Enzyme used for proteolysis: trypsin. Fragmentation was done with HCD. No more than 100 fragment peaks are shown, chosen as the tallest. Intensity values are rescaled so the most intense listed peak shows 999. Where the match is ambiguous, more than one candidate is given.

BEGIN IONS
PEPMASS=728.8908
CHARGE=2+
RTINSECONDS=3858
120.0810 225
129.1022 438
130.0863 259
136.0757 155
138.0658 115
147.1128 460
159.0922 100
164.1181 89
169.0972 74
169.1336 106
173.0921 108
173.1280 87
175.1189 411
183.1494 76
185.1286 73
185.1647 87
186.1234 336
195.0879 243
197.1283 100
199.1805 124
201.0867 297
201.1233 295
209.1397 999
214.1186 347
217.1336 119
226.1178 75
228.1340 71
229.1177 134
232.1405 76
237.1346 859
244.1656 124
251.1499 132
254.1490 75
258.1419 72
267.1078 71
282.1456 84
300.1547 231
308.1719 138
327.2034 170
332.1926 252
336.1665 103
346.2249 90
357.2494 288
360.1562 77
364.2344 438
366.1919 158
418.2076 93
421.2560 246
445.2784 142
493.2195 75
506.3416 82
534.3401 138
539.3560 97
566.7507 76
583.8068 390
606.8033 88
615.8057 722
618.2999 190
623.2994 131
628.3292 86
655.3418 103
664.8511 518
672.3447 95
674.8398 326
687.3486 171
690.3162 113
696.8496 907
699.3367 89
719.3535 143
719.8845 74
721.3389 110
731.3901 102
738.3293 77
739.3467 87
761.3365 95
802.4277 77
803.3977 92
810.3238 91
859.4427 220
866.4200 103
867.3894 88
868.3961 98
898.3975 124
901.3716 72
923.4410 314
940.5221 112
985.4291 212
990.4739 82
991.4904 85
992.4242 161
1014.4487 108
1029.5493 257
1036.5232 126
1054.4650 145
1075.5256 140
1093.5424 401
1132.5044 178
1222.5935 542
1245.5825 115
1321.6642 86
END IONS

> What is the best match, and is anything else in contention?
ILHGLGFTPAM[Oxidation]QR
Confidence: 0.99

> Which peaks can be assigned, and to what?
Imm-F 120.0810
y1 175.1189
a2 199.1805
int. GLG 228.1340
int. LHG 308.1719
b3-H2O 346.2249
b3 364.2344
b4 421.2560
a5 506.3416
b5 534.3401
y11-CH4SO(2+) 583.8068
y11-H2O(2+) 606.8033
y11(2+) 615.8057
y5 618.2999
y12(2+) 672.3447
y6 719.3535
parent-H2O(2+) 719.8845
y8-CH4SO 859.4427
y7 866.4200
y8 923.4410
y10-CH4SO 1029.5493
y9 1036.5232
y10-H2O 1075.5256
y10 1093.5424

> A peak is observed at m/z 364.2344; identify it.
The ion b3 accounts for m/z 364.2344: the first 3 residues (ILH), charge 1+.